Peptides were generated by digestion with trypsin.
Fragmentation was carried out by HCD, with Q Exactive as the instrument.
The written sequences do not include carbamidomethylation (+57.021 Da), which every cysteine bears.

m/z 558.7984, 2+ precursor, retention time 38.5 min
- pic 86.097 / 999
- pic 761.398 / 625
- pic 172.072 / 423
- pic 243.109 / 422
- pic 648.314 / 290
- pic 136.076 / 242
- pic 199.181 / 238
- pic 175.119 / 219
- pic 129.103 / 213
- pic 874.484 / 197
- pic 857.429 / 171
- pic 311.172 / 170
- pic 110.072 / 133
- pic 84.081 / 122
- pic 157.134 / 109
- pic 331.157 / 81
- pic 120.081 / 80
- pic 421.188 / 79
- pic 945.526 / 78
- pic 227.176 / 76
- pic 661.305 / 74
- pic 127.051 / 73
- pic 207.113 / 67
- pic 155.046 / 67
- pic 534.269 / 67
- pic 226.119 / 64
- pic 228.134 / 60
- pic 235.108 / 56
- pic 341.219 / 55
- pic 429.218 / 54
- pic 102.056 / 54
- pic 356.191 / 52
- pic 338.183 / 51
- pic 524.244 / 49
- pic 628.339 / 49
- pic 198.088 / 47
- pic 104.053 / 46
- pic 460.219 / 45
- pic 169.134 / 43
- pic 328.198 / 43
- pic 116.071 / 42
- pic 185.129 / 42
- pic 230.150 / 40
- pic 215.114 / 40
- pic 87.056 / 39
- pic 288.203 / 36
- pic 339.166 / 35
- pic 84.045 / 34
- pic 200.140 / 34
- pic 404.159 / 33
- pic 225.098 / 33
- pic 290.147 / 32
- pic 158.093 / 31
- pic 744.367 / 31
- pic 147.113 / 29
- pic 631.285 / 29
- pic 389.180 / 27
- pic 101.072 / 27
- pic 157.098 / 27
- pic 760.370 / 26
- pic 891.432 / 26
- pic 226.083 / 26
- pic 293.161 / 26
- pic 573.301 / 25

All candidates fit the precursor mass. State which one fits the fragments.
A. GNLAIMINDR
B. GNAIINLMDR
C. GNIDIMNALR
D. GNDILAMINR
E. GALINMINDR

Best fit: B

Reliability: 99%
Peak labels:
| m/z | ion |
|---|---|
| 86.097 | imm(L/I) |
| 761.398 | y6+ |
| 172.072 | b2+ |
| 243.109 | b3+ |
| 648.314 | y5+ |
| 199.181 | int(II-CO) |
| 175.119 | y1+ |
| 874.484 | y7+ |
| 157.134 | int(AI-CO) |
| 421.188 | y3+ |
| 945.526 | y8+ |
| 227.176 | int(II) |
| 155.046 | b2-NH3+ |
| 534.269 | y4+ |
| 228.134 | int(IN) |
| 341.219 | int(IIN) |
| 356.191 | b4+ |
| 338.183 | b4-H2O+ |
| 104.053 | imm(M) |
| 328.198 | a4+ |
| 185.129 | int(AI) |
| 215.114 | a3+ |
| 87.056 | imm(N) |
| 339.166 | b4-NH3+ |
| 200.140 | int(IN-CO) |
| 404.159 | y3-NH3+ |
| 225.098 | b3-H2O+ |
| 290.147 | y2+ |
| 158.093 | y1-NH3+ |
| 744.367 | y6-NH3+ |
| 631.285 | y5-NH3+ |
| 226.083 | b3-NH3+ |